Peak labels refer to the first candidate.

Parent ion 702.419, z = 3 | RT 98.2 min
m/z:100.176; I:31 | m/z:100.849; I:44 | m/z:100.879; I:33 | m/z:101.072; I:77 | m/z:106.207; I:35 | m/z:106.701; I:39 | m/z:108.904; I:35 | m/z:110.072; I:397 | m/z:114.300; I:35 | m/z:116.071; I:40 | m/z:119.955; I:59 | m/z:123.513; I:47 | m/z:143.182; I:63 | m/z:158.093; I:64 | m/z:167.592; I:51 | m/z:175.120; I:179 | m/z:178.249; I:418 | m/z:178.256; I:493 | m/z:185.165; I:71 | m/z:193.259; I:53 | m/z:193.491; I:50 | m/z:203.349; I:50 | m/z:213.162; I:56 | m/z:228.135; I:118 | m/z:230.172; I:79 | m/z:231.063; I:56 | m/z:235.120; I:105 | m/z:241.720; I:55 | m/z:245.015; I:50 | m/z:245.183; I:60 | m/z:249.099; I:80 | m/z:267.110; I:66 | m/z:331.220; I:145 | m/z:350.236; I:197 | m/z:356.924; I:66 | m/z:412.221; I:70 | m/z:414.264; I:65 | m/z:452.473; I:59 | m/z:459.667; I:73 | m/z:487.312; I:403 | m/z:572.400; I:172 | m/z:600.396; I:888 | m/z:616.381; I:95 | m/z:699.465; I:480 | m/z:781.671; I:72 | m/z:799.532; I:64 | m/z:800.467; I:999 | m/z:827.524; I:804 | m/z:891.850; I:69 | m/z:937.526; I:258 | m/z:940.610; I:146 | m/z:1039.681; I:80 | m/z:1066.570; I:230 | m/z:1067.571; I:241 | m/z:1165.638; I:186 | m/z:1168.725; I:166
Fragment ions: 175.120 = y1, 616.381 = y5, 800.467 = y7, 937.526 = y8, 1066.570 = y9, 1165.638 = y10, 331.220 = b1, 487.312 = b3, 600.396 = b4, 699.465 = b5, 827.524 = b6, 940.610 = b7, 1039.681 = b8, 1168.725 = b9, 158.093 = y1-NH3, 572.400 = a4, 799.532 = a6, 185.165 = IV-CO internal, 213.162 = IV internal, 228.135 = VQ internal, 235.120 = HP internal, 249.099 = EH-H2O internal, 267.110 = EH internal, 412.221 = PSLN internal, 101.072 = Imm-Q, 110.072 = Imm-H, 230.172 = intact tag, 1067.571 = y9 13C
Peptide: [TMT6plex]-TVGIVQIVEHPSLNTIR (0.99)
PTMs: a TMT 6/10/11-plex tag on the N-terminus
Matched intensity: 74%
Cleavages seen: 11 of 16
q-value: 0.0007
Precursor neutral mass: 2104.235 Da

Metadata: Derived from Desulfitobacterium hafniense DCB-2. Conditions of this sample: strain: DCB-2; material: cells; extract: OFF-Gel peptide fraction; fraction: 10. The peptides come from proteins digested with trypsin. Which instrument and fragmentation? Orbitrap Fusion Lumos and HCD.